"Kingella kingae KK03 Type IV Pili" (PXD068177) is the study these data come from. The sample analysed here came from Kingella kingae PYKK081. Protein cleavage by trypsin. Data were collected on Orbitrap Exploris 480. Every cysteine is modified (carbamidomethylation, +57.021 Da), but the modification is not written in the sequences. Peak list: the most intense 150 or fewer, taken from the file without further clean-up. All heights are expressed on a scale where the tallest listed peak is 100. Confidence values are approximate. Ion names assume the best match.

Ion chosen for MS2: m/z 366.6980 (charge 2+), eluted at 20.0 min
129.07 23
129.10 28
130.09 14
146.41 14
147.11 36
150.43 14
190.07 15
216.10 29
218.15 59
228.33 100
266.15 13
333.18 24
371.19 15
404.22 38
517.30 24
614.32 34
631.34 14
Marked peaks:
m/z 218.15: y2
m/z 404.22: y4
m/z 147.11: y1
m/z 614.32: y6-NH3
m/z 216.10: b2
m/z 129.10: y1-H2O
m/z 333.18: y3
m/z 517.30: y5
m/z 371.19: int(LADA)
m/z 130.09: y1-NH3
m/z 631.34: y6
Proposed sequence: TNLADAK
Confidence: 99%
Alternatives: none in contention
Elemental formula: C30H53N9O12; Calculated mass: 731.3814 Da; Precursor error: +0.1 ppm; Share of listed intensity explained: 64%; Cleavages seen: 6 of 6; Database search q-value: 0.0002; Precursor neutral mass: 731.381 Da; Order not shown by the fragments: none